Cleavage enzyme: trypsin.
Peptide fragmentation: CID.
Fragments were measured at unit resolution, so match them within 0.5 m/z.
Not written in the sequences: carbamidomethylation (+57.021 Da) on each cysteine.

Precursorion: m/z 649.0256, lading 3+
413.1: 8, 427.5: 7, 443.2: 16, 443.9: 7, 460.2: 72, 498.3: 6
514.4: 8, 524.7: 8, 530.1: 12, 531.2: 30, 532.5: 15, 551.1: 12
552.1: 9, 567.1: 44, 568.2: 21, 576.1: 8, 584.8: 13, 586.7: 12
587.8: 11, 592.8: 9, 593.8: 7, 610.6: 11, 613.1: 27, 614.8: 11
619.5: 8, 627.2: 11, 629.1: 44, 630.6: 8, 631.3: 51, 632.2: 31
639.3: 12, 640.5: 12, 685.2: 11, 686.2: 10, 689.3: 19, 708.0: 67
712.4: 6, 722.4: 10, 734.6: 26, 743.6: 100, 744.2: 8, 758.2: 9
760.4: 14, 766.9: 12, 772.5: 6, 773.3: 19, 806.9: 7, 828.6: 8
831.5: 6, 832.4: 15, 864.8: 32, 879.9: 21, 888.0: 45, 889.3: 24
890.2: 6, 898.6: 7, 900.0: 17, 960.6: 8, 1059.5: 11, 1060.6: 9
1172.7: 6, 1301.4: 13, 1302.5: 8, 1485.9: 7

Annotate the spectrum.
460.2 y5 | 531.2 y6 +A | 773.3 y8 +EL | 443.9 y9++ +L | 629.1 y13++ | 766.9 y15++ +YL | 888.0 y17++ +LE | 413.1 b4 | 576.1 b5 +Y | 689.3 b6 +L | 760.4 b7 +A | 960.6 b9 +AE | 1059.5 b10 +V | 530.1 b10++ | 1172.7 b11 +L | 586.7 b11++ | 708.0 b13++ +EL | 1485.9 b14 +A | 743.6 b14++ | 864.8 b17++ +GNA | 900.0 b18++ +A | 443.2 y5-NH3

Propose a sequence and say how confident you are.
#1 AVLEYLAAEVLELAGNAAK - 99%

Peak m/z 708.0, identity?
m/z 708.0 represents b13++, namely the first 13 residues (AVLEYLAAEVLEL), charge 2+.

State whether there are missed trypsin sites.
Missed cleavages: none.